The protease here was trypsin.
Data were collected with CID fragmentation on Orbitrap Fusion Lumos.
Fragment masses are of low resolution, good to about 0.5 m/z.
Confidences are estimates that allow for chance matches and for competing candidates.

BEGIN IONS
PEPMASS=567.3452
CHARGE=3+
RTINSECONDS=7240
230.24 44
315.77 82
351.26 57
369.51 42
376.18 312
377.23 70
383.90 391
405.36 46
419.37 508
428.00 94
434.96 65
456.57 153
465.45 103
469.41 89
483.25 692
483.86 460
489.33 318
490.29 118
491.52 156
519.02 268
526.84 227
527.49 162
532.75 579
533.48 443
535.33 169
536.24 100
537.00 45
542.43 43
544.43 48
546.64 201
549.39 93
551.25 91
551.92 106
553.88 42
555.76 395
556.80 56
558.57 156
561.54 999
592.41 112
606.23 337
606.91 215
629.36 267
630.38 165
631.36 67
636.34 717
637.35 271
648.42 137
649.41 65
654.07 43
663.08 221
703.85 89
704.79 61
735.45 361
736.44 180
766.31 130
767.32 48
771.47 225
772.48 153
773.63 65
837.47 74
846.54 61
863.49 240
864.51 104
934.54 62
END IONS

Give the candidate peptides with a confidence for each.
1) (+229.16)-GTLQHAQVFLK(+229.16) (confidence 99%)

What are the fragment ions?
- 376.18: y1
- 377.23: y1 13C
- 383.90: b5^2+
- 419.37: b6^2+
- 483.25: b7^2+ or b3-H2O
- 489.33: y2
- 490.29: y2 13C
- 532.75: b8^2+
- 561.54: precursor-H2O^3+
- 606.23: b9^2+
- 629.36: b4
- 636.34: y3
- 637.35: y3 13C
- 663.08: b10^2+
- 735.45: y4
- 736.44: y4 13C
- 766.31: b5
- 767.32: b5 13C
- 837.47: b6
- 846.54: y5-NH3
- 863.49: y5
- 864.51: y5 13C
- 934.54: y6

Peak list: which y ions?
y1, y2, y3, y4, y5 and y6.

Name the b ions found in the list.
b4, b5, b6, b8, b9 and b10.

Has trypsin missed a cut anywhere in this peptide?
No missed sites.

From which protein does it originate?
Cystathionine gamma-lyase (Cth, P18757), residues 319 to 329.